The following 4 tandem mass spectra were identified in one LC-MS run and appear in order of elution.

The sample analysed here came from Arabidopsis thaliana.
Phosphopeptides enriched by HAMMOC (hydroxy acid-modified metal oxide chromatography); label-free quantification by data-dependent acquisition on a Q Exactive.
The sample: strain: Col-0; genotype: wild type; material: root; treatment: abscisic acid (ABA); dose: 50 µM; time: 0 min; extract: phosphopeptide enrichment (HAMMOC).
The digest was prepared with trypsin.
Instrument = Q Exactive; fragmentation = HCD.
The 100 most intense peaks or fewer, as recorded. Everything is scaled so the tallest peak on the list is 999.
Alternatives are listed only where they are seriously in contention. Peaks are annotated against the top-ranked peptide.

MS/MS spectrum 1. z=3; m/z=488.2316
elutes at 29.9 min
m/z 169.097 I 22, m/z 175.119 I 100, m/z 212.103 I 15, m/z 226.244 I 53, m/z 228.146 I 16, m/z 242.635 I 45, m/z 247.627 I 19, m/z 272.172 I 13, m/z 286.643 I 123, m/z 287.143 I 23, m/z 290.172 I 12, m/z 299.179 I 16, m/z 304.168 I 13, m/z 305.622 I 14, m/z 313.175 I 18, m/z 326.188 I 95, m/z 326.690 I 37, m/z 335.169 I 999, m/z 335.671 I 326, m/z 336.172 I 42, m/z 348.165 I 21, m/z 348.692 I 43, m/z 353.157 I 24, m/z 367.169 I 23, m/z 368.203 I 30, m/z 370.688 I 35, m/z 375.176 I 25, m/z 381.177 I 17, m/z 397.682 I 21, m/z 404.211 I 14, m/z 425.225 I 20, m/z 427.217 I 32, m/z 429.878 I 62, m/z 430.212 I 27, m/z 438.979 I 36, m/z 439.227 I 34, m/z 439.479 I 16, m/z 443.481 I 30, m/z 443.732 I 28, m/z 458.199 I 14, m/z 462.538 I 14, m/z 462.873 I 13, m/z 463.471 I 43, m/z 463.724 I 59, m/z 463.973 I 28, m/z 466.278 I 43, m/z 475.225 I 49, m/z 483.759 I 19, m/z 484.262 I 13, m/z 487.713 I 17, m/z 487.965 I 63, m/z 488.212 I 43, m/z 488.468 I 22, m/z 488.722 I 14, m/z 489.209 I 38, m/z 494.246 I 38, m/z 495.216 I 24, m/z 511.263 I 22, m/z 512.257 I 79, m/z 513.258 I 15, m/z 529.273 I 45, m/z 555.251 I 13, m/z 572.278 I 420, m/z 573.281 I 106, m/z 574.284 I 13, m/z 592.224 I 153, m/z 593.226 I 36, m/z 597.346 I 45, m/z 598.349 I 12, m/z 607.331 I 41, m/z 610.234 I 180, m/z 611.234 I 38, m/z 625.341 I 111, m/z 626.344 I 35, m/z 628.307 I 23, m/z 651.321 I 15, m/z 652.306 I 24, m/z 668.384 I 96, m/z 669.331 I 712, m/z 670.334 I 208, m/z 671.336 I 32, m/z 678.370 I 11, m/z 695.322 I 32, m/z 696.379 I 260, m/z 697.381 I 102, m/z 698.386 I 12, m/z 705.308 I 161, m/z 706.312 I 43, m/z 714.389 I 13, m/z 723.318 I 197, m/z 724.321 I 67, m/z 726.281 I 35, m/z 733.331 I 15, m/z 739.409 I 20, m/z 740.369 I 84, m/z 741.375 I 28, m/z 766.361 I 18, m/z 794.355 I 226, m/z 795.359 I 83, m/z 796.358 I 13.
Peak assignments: y(1)+ at 175.119, y(4)+ at 475.225, y(5)+ at 572.278, y(5)++ at 286.643, y(6)+ at 669.331, y(6)++ at 335.169, y(7)+ at 740.369, y(7)++ at 370.688, b(2)+ at 228.146, b(3)+ at 299.179, b(6)+ at 610.234, b(6)++ at 305.622, b(7)+ at 723.318, b(8)+ at 794.355, b(8)++ at 397.682, y(4)-NH3+ at 458.199, y(5)-NH3+ at 555.251, y(6)-H2O+ at 651.321, y(6)-NH3+ at 652.306, b(4)-H3PO4+ at 368.203, b(5)-H3PO4+ at 425.225, b(6)-H3PO4+ at 512.257, b(6)-H2O+ at 592.224, b(7)-H3PO4+ at 625.341, b(7)-H2O+ at 705.308, b(7)-H3PO4++ at 313.175, b(7)-H2O++ at 353.157, b(8)-H3PO4+ at 696.379, b(8)-H3PO4++ at 348.692, a(7)+ at 695.322, a(8)+ at 766.361, int(AP) at 169.097, int(PN) at 212.103, int(PPNAD) at 495.216, y(5)++ iso1 at 287.143, y(6)++ iso1 at 335.671, y(6)++ iso2 at 336.172, b(6)-H3PO4+ iso1 at 513.258, y(5)+ iso1 at 573.281, y(5)+ iso2 at 574.284, b(6)-H2O+ iso1 at 593.226, b(6)+ iso1 at 611.234, b(7)-H3PO4+ iso1 at 626.344, y(6)+ iso1 at 670.334, y(6)+ iso2 at 671.336, b(8)-H3PO4+ iso1 at 697.381, b(8)-H3PO4+ iso2 at 698.386, b(7)-H2O+ iso1 at 706.312, b(7)+ iso1 at 724.321, y(7)+ iso1 at 741.375, b(8)+ iso1 at 795.359, b(8)+ iso2 at 796.358
Sequence: RAAS[Phospho]GSLAPPNADR
Match probability: 0.99
Formula: C56H96N21O23P | Bonds covered: 8 of 13 | Residues whose order the peaks leave open: R1-A2, S4-S6, N11-D13

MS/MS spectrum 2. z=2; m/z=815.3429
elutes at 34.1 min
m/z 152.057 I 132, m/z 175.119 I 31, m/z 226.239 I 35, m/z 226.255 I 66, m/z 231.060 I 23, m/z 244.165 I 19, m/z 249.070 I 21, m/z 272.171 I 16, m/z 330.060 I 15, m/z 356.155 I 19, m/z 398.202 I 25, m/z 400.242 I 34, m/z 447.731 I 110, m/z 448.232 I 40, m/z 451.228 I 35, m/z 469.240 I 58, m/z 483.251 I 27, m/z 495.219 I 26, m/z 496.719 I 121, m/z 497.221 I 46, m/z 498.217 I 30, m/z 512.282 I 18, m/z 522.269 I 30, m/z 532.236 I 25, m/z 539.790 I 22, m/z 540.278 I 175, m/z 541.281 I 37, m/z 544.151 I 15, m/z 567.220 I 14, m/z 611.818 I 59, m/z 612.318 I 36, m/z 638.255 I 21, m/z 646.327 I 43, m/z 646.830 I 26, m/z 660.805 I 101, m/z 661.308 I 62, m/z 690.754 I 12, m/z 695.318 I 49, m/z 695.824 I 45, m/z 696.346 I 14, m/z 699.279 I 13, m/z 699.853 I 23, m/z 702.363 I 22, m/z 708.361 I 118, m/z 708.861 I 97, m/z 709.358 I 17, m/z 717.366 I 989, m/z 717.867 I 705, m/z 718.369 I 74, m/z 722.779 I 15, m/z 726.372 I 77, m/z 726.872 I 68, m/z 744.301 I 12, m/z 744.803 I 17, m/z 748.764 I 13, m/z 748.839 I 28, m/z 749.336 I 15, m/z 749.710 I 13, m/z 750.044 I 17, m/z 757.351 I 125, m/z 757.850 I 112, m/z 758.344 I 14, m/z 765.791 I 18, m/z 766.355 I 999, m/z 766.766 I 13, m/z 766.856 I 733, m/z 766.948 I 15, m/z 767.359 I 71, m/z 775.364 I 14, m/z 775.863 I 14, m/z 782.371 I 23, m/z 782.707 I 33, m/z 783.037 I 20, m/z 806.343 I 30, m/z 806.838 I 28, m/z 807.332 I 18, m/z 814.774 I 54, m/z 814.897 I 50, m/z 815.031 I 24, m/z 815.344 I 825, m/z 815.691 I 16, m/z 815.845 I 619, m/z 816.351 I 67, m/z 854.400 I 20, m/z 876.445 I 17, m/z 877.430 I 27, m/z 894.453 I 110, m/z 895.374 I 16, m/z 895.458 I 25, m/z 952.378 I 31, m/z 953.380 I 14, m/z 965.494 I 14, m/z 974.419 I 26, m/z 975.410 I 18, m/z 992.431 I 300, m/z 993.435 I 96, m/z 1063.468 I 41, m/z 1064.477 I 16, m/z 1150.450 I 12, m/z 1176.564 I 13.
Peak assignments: y(1)+ at 175.119, y(3)+ at 498.217, y(7)+ at 895.374, y(8)+ at 992.431, y(8)++ at 496.719, y(9)+ at 1063.468, y(9)++ at 532.236, y(10)+ at 1176.564, y(12)++ at 660.805, y(13)++ at 744.301, b(6)+ at 567.220, b(7)+ at 638.255, y(3)-H3PO4+ at 400.242, y(8)-H3PO4+ at 894.453, y(8)-H2O+ at 974.419, y(8)-NH3+ at 975.410, y(8)-H3PO4++ at 447.731, y(9)-H3PO4+ at 965.494, y(9)-H3PO4++ at 483.251, y(10)-H3PO4++ at 539.790, y(12)-H3PO4++ at 611.818, y(13)-H3PO4++ at 695.318, b(5)-H3PO4+ at 356.155, b(6)-H3PO4+ at 469.240, b(7)-H3PO4+ at 540.278, p-H3PO4++ at 766.355, p-H2O++ at 806.343, p++ at 815.344, int(PPNAD) at 495.219, y(8)-H3PO4++ iso1 at 448.232, y(8)++ iso1 at 497.221, b(7)-H3PO4+ iso1 at 541.281, y(12)-H3PO4++ iso1 at 612.318, y(12)++ iso1 at 661.308, y(13)-H3PO4++ iso1 at 695.824, y(13)++ iso1 at 744.803, p-H3PO4++ iso1 at 766.856, p-H3PO4++ iso2 at 767.359, p-H2O++ iso1 at 806.838, p-H2O++ iso2 at 807.332, p++ iso1 at 815.845, p++ iso2 at 816.351, y(8)-H3PO4+ iso1 at 895.458, y(8)+ iso1 at 993.435, y(9)+ iso1 at 1064.477
Sequence: AAS[Phospho]GSLAPPNADRS[Phospho]R
Match probability: 0.99
Formula: C59H102N22O28P2 | Bonds covered: 8 of 14 | Residues whose order the peaks leave open: G4-S5, P9-D12, R13-S14

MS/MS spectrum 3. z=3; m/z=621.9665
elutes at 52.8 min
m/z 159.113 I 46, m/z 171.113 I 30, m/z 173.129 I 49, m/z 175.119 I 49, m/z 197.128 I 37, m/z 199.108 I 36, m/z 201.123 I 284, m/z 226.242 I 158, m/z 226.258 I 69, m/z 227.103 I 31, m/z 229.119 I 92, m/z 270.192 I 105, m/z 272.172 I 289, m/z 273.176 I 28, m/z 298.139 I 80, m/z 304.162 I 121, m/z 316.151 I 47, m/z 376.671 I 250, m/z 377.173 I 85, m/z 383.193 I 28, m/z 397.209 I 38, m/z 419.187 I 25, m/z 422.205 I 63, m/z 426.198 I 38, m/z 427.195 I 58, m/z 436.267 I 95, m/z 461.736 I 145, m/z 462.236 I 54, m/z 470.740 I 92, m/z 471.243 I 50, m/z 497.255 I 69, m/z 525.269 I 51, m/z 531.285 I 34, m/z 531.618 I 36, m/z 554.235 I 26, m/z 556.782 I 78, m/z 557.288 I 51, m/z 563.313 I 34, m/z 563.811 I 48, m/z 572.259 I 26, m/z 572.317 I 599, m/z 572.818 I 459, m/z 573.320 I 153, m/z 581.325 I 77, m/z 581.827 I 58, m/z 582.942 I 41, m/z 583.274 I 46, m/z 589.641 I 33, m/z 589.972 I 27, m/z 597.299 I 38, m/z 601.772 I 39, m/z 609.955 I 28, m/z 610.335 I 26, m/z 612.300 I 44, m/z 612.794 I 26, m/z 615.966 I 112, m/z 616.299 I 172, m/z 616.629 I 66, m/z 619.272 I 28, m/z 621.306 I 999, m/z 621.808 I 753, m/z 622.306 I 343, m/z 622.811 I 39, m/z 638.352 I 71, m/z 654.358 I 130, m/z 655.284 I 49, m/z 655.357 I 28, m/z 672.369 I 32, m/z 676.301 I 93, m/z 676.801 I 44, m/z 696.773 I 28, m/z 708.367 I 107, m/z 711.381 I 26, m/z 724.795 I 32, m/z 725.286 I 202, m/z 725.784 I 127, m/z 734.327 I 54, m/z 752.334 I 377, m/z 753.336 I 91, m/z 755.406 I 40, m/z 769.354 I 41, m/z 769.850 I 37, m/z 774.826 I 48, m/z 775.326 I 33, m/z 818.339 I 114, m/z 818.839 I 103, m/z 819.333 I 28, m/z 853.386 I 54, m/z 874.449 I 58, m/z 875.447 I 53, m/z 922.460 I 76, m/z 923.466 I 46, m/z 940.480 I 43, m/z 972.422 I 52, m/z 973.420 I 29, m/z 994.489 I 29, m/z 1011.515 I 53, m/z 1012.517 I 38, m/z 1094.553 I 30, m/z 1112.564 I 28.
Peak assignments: y(1)+ at 175.119, y(2)+ at 272.172, y(4)+ at 554.235, y(5)+ at 655.284, y(6)+ at 752.334, y(6)++ at 376.671, y(7)+ at 853.386, y(7)++ at 427.195, b(2)+ at 197.128, b(4)+ at 397.209, b(5)+ at 525.269, b(6)+ at 638.352, b(9)+ at 940.480, b(10)+ at 1011.515, b(11)+ at 1112.564, y(6)-H3PO4+ at 654.358, y(6)-H2O+ at 734.327, y(7)-H3PO4+ at 755.406, b(9)-H2O+ at 922.460, b(10)-NH3+ at 994.489, b(11)-H2O+ at 1094.553, p-H2O+++ at 615.966, p-NH3+++ at 616.299, int(PEA) at 298.139, int(PEAQ) at 426.198, y(2)+ iso1 at 273.176, y(6)++ iso1 at 377.173, p-NH3+++ iso1 at 616.629, y(6)-H3PO4+ iso1 at 655.357, y(6)+ iso1 at 753.336, b(9)-H2O+ iso1 at 923.466, b(10)+ iso1 at 1012.517
Sequence: VPEAQITNSATPTTT[Phospho]PR
Match probability: 0.85
Close rivals: VPEAQITNSATPTT[Phospho]TPR (prob. 0.10)
Formula: C75H127N22O31P | Bonds covered: 11 of 16 | Residues whose order the peaks leave open: V1-P2, E3-A4, T7-S9, T14-T15

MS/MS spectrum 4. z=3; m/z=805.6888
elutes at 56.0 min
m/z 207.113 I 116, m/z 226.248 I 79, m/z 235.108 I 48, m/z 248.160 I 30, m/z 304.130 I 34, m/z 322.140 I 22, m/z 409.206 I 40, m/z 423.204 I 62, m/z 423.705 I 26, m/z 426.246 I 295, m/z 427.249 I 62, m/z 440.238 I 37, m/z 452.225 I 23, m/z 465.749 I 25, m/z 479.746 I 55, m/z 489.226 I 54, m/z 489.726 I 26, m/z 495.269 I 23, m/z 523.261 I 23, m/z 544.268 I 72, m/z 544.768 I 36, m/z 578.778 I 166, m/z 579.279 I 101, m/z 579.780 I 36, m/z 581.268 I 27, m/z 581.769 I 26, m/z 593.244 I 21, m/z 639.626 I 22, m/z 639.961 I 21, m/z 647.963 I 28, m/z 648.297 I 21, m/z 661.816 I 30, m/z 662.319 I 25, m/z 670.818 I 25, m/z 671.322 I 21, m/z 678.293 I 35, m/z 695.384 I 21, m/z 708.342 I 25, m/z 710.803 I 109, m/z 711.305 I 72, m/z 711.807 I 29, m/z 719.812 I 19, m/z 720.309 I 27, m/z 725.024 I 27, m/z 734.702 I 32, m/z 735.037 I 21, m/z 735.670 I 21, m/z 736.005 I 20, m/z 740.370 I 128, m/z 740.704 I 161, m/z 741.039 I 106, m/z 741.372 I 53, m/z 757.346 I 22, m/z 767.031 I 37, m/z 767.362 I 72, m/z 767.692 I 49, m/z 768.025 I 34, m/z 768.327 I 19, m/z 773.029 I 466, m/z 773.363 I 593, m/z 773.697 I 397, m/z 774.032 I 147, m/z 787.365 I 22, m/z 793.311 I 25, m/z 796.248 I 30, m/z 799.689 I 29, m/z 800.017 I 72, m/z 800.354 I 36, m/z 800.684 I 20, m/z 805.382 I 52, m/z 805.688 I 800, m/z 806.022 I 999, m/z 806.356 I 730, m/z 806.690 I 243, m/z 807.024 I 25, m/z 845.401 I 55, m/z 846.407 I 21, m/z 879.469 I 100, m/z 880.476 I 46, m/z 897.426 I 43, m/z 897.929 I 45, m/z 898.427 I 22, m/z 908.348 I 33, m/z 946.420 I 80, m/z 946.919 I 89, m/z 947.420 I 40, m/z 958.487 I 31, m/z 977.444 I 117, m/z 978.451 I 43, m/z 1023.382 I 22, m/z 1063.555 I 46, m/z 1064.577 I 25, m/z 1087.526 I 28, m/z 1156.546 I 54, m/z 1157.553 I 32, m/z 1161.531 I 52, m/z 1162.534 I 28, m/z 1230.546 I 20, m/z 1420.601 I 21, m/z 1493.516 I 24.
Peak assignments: y(4)+ at 426.246, y(5)+ at 593.244, y(9)+ at 977.444, y(9)++ at 489.226, y(11)+ at 1161.531, y(11)++ at 581.268, b(5)+ at 452.225, b(6)+ at 523.261, b(8)+ at 708.342, b(9)+ at 845.401, b(9)++ at 423.204, b(10)+ at 958.487, b(10)++ at 479.746, b(11)+ at 1087.526, b(11)++ at 544.268, b(14)++ at 719.812, y(5)-H3PO4+ at 495.269, y(7)-H3PO4+ at 695.384, y(9)-H3PO4+ at 879.469, y(9)-H3PO4++ at 440.238, y(11)-H3PO4+ at 1063.555, y(12)-H3PO4+ at 1230.546, b(12)-H3PO4+ at 1156.546, b(12)-H3PO4++ at 578.778, b(14)-H2O+ at 1420.601, b(14)-H3PO4++ at 670.818, b(14)-H2O++ at 710.803, b(19)-H3PO4++ at 946.420, p-H3PO4+++ at 773.029, p-H2O+++ at 799.689, p-NH3+++ at 800.017, p+++ at 805.688, b(9)++ iso1 at 423.705, y(4)+ iso1 at 427.249, y(9)++ iso1 at 489.726, b(11)++ iso1 at 544.768, b(12)-H3PO4++ iso1 at 579.279, b(12)-H3PO4++ iso2 at 579.780, y(11)++ iso1 at 581.769, b(14)-H3PO4++ iso1 at 671.322, b(14)-H2O++ iso1 at 711.305, b(14)-H2O++ iso2 at 711.807, b(14)++ iso1 at 720.309, p-H3PO4+++ iso1 at 773.363, p-H3PO4+++ iso2 at 773.697, p-H3PO4+++ iso3 at 774.032, p-NH3+++ iso1 at 800.354, p-NH3+++ iso2 at 800.684, p+++ iso1 at 806.022, p+++ iso2 at 806.356, p+++ iso3 at 806.690, b(9)+ iso1 at 846.407, y(9)-H3PO4+ iso1 at 880.476, b(19)-H3PO4++ iso1 at 946.919, b(19)-H3PO4++ iso2 at 947.420, y(9)+ iso1 at 978.451, b(12)-H3PO4+ iso1 at 1157.553, y(11)+ iso1 at 1162.534
Sequence: IGGSHAANHLES[Phospho]PSPSSLS[Phospho]PPGR
Match probability: 0.99
Formula: C95H153N31O39P2 | Bonds covered: 10 of 22 | Residues whose order the peaks leave open: I1-H5, A7-N8, P13-S14, P15-L18, P20-R23